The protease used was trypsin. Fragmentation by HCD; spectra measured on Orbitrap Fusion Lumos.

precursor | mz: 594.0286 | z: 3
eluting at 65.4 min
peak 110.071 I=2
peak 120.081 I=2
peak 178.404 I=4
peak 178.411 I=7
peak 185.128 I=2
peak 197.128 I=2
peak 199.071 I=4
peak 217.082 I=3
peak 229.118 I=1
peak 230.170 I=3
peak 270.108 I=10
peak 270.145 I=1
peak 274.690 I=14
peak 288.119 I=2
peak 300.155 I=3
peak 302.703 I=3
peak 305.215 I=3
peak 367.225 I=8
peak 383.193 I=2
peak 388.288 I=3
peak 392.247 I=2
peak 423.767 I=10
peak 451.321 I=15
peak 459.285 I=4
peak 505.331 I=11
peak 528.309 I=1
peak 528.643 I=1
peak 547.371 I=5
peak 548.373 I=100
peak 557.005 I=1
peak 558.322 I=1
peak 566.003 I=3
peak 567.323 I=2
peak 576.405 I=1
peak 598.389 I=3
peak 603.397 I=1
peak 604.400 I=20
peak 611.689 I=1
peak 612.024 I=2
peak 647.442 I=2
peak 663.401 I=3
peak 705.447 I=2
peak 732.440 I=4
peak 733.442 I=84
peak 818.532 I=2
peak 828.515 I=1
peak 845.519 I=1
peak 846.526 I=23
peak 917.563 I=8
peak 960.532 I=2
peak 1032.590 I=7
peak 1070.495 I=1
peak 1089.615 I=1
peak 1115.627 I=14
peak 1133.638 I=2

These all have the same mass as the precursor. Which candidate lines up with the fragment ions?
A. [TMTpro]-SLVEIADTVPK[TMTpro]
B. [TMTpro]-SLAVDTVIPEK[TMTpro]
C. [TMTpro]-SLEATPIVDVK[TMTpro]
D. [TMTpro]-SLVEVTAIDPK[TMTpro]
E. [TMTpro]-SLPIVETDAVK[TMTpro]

Chosen: A ([TMTpro]-SLVEIADTVPK[TMTpro]).

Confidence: 0.99
Assignments: y2 (548.373); b4 (733.442); b5 (846.526); b3 (604.400); y1 (451.321); y2++ (274.690); b8-H2O (1115.627); b2 (505.331); int(ADT-H2O) (270.108); b6 (917.563); b7 (1032.590); int(DT-H2O) (199.071); whole tag (305.215); int(IAD) (300.155); int(DT) (217.082); b1 (392.247); b8 (1133.638); y3 (647.442); int(ADT) (288.119); int(IA) (185.128); a4 (705.447); a5 (818.532); int(VP) (197.128); int(VE) (229.118); a3 (576.405); b5-H2O (828.515)